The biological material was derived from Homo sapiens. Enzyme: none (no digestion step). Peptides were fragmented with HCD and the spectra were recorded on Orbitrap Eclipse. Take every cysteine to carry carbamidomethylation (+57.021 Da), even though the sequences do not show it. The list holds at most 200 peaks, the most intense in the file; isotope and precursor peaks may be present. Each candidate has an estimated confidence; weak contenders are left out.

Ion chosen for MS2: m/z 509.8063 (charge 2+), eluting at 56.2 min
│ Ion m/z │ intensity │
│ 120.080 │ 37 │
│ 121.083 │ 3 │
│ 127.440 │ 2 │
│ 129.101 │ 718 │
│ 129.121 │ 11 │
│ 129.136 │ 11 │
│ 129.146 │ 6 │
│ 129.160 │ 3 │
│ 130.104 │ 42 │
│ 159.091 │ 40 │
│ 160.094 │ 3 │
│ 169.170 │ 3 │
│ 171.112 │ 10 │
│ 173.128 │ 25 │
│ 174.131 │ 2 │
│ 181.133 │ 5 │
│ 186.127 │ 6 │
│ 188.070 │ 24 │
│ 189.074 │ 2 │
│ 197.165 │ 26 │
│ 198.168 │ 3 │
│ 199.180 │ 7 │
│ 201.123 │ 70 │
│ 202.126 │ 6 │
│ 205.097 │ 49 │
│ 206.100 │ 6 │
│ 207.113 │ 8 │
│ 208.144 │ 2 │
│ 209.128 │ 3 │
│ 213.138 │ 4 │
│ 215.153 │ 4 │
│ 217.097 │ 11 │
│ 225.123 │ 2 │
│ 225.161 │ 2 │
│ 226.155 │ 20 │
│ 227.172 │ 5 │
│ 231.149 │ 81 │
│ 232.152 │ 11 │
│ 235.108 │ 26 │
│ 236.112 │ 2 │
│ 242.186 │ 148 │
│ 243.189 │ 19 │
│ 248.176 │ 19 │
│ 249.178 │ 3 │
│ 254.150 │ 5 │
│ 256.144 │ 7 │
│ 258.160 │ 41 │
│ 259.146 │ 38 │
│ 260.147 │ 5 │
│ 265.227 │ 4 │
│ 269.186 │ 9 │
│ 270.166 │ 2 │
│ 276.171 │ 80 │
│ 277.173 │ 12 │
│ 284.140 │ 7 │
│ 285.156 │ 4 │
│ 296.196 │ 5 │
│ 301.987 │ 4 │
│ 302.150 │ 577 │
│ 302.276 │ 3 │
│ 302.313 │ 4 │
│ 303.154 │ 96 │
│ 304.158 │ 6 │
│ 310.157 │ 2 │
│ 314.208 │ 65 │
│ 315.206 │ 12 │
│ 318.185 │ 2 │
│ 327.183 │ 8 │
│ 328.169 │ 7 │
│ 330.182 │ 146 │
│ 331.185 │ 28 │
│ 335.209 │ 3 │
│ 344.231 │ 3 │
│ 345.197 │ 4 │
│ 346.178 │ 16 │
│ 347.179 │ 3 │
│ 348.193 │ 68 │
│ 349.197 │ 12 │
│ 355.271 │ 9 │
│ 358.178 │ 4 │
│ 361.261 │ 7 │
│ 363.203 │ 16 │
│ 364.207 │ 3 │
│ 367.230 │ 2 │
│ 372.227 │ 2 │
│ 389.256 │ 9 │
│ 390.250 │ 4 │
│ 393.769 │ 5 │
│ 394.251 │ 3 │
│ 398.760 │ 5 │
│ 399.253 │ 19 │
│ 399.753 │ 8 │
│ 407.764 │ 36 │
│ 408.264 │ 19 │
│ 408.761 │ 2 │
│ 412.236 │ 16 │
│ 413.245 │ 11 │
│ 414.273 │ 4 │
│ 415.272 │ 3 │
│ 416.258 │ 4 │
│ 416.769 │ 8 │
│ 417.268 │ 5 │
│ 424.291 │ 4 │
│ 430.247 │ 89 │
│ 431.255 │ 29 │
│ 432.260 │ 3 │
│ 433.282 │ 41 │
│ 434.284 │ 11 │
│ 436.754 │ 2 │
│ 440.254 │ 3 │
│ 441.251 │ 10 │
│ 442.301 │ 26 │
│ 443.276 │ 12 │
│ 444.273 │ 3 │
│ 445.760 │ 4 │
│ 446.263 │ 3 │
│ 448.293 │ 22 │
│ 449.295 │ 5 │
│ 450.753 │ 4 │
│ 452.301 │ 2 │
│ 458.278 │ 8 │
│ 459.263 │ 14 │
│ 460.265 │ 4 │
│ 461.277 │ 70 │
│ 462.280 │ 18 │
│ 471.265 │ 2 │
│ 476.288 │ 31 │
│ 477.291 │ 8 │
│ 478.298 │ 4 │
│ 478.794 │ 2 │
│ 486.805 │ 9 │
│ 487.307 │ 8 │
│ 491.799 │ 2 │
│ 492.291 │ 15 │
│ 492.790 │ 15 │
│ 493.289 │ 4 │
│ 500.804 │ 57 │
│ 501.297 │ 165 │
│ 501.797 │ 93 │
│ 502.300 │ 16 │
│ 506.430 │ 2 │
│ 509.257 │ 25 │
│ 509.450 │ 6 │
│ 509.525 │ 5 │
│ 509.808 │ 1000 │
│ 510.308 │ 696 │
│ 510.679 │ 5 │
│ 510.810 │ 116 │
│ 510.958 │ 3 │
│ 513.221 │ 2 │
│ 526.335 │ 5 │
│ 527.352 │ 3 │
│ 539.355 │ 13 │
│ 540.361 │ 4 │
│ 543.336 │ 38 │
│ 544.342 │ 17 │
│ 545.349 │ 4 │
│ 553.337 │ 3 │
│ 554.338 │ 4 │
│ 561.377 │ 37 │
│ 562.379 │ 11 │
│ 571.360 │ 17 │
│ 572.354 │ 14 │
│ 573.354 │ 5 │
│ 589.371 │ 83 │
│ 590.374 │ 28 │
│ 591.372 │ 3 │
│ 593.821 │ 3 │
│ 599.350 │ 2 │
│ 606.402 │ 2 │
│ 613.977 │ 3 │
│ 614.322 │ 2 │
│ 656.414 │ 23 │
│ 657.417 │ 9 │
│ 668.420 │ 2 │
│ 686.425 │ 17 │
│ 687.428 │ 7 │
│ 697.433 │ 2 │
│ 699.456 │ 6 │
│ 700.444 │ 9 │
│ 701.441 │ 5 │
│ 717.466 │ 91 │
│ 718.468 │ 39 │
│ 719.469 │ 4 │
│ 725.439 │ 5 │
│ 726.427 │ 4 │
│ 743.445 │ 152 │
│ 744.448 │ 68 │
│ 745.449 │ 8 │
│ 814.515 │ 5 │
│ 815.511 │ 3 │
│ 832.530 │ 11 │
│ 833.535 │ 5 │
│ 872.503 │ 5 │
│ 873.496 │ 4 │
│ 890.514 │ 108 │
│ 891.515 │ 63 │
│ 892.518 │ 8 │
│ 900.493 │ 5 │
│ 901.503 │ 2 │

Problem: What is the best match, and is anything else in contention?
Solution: KFSLLKPW
Match confidence: secure, 99%

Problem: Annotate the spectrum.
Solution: imm F = 120.080; imm F 13C = 121.083; imm W = 159.091; imm W 13C = 160.094; internal SL-CO = 173.128; internal SL-CO 13C = 174.131; internal SL = 201.123; internal SL 13C = 202.126; y(1) = 205.097; y(1) 13C = 206.100; internal FS-CO = 207.113; internal FS-H2O = 217.097; internal KP = 226.155; internal FS = 235.108; internal FS 13C = 236.112; internal LK = 242.186; internal LK 13C = 243.189; a(2) = 248.176; a(2) 13C = 249.178; b(2)-H2O = 258.160; b(2)-NH3 = 259.146; b(2)-NH3 13C = 260.147; b(2) = 276.171; b(2) 13C = 277.173; y(2)-H2O = 284.140; internal SLL-H2O = 296.196; y(2) = 302.150; y(2) 13C = 303.154; y(2) 13C2 = 304.158; internal SLL = 314.208; internal FSL-H2O = 330.182; internal FSL-H2O 13C = 331.185; a(3) = 335.209; b(3)-NH3 = 346.178; b(3)-NH3 13C = 347.179; internal FSL = 348.193; internal FSL 13C = 349.197; internal LLK = 355.271; b(3) = 363.203; b(3) 13C = 364.207; y(6)++ = 372.227; b(7)-H2O++ = 398.760; b(7)-NH3++ = 399.253; b(7)-NH3++ 13C = 399.753; b(7)++ = 407.764; b(7)++ 13C = 408.264; b(7)++ 13C2 = 408.761; y(3)-H2O = 412.236; y(3) = 430.247; y(3) 13C = 431.255; y(3) 13C2 = 432.260; y(7)-H2O++ = 436.754; internal SLLK = 442.301; y(7)++ = 445.760; y(7)++ 13C = 446.263; a(4) = 448.293; a(4) 13C = 449.295; b(4)-H2O = 458.278; b(4)-NH3 = 459.263; b(4)-NH3 13C = 460.265; internal FSLL = 461.277; internal FSLL 13C = 462.280; b(4) = 476.288; b(4) 13C = 477.291; b(4) 13C2 = 478.298; precursor-H2O++ = 500.804; precursor-NH3++ = 501.297; precursor-NH3++ 13C = 501.797; precursor-NH3++ 13C2 = 502.300; precursor++ = 509.808; precursor++ 13C = 510.308; precursor++ 13C2 = 510.810; a(5) = 561.377; a(5) 13C = 562.379; b(5)-H2O = 571.360; b(5) = 589.371; b(5) 13C = 590.374; b(5) 13C2 = 591.372; y(5) = 656.414; y(5) 13C = 657.417; b(6)-H2O = 699.456; b(6)-NH3 = 700.444; b(6)-NH3 13C = 701.441; b(6) = 717.466; b(6) 13C = 718.468; b(6) 13C2 = 719.469; y(6)-H2O = 725.439; y(6) = 743.445; y(6) 13C = 744.448; y(6) 13C2 = 745.449; b(7) = 814.515; y(7)-H2O = 872.503; y(7) = 890.514; y(7) 13C = 891.515; y(7) 13C2 = 892.518

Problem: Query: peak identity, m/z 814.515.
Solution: It is b(7) at m/z 814.515: the first 7 residues (KFSLLKP), charge 1+.

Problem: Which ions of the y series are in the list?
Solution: y1, y2, y3, y5, y6 and y7.

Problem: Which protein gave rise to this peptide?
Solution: Extracellular glycoprotein lacritin (LACRT, Q9GZZ8), residues 130 to 137.